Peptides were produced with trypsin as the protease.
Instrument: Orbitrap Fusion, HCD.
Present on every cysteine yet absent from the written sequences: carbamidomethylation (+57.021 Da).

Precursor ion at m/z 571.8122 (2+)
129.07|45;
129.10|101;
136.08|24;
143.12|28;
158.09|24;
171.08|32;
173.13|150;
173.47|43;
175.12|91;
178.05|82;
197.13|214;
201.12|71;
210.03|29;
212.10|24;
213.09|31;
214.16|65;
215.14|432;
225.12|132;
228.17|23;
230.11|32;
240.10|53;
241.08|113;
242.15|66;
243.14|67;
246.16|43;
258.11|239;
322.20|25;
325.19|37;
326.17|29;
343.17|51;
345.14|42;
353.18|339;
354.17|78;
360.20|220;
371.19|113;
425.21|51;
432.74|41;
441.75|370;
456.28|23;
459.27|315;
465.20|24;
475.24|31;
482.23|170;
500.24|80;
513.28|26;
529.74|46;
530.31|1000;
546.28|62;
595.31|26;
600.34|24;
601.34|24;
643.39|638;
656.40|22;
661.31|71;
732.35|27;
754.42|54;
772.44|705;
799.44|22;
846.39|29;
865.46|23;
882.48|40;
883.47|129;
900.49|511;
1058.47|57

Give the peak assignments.
175.12: y1 +R
246.16: y2 +A
360.20: y3 +N
459.27: y4 +V
530.31: y5 +A
643.39: y6 +I
322.20: y6^2
772.44: y7 +E
900.49: y8 +Q
243.14: b2 +EI
371.19: b3 +Q
500.24: b4 +E
158.09: y1-NH3
343.17: y3-NH3
513.28: y5-NH3
754.42: y7-H2O
882.48: y8-H2O
883.47: y8-NH3
441.75: y8-H2O^2
225.12: b2-H2O
353.18: b3-H2O
354.17: b3-NH3
482.23: b4-H2O
595.31: b5-H2O
215.14: a2
214.16: IQ-CO internal
230.11: QE-CO internal
240.10: QE-H2O internal
242.15: IQ internal
258.11: QE internal

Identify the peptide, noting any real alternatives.
  EIQEIAVNAR | very high

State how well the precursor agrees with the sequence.
Against the calculated m/z of 571.8118, the error is +0.6 ppm.

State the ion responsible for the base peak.
m/z 530.31 is due to y5, that is, the last 5 residues (AVNAR), charge 1+.

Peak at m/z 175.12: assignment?
At m/z 175.12 the ion is y1, which denotes the last residue (R), charge 1+.

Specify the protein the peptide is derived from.
Dihydrolipoamide acetyltransferase component of pyruvate dehydrogenase complex (sucB, Q1Q664, Kuenenia stuttgartiensis), residues 294 to 303.